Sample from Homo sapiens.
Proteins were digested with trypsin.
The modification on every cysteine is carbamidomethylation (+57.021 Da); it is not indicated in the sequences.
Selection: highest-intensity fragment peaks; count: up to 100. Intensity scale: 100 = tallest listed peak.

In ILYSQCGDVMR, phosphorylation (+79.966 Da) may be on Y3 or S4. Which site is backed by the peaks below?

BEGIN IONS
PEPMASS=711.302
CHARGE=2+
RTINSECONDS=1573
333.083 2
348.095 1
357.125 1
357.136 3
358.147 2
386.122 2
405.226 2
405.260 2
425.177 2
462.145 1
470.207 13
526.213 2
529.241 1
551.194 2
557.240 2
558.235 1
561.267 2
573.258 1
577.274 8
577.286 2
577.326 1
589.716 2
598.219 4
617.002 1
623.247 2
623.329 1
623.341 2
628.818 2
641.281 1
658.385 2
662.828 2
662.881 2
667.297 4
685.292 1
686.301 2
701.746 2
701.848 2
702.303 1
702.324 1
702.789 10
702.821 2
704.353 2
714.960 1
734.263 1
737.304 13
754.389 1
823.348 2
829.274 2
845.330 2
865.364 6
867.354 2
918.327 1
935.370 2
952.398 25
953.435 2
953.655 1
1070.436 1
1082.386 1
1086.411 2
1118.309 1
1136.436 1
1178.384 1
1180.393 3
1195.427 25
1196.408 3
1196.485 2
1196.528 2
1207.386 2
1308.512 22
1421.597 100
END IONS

Site assignment: Y3 (ILY[+79.9663]SQCGDVMR). Ion(s) b3 at 470.207 and y8 at 952.398: match for Y3, no match for S4.

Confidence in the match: near certain, 99%
Fragment assignments:
y3	405.226
b3	470.207
a4	529.241
b4	557.240
y5	577.274
y9^2+	598.219
b5-H2O	667.297
b5	685.292
prec-H2O^2+	702.303
prec-NH3^2+	702.789
y6	737.304
b6	845.330
y7	865.364
y8-NH3	935.370
y8	952.398
y9-NH3	1178.384
y9	1195.427
y10	1308.512
prec	1421.597